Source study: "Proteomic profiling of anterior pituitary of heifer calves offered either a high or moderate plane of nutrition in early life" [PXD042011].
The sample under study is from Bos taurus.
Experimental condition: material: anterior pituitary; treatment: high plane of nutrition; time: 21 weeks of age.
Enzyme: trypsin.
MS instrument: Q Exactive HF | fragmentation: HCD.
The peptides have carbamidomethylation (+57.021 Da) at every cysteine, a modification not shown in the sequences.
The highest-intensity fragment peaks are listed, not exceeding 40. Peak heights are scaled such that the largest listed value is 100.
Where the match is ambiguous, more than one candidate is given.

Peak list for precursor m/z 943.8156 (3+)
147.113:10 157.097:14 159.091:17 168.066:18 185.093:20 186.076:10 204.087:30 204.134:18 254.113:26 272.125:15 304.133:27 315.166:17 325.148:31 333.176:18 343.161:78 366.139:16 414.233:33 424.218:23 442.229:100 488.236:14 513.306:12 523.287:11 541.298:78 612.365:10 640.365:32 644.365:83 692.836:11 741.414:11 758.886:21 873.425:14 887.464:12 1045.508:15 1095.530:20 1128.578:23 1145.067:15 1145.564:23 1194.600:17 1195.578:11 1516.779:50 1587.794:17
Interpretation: PSSAVVVTWESVAPYQGPSKDPTLEGK (prob. 0.99)
Chemical formula: C127H197N31O42
Theoretical neutral mass: 2828.4232 Da
Error: +0.6 ppm
Source protein: Nidogen-1 (NID1, A6QNS6)
Protein positions: 149-175
Taxon: Bos taurus
Precursor neutral mass: 2828.425 Da
Peak identities: y1 = 147.113, a2 = 157.097, imm. W = 159.091, b2 = 185.093, y2 = 204.134, b3-H2O = 254.113, b3 = 272.125, y3-H2O = 315.166, b4-H2O = 325.148, y3 = 333.176, b4 = 343.161, a5 = 414.233, b5-H2O = 424.218, b5 = 442.229, a6 = 513.306, b6-H2O = 523.287, b6 = 541.298, b7 = 640.365, y6 = 644.365, b8 = 741.414, y14²⁺ = 758.886, y17²⁺ = 887.464, y20²⁺ = 1095.530, y11 = 1128.578, y21²⁺ = 1145.067, y21²⁺ 13C = 1145.564, y22²⁺ = 1194.600, y14 = 1516.779, y15 = 1587.794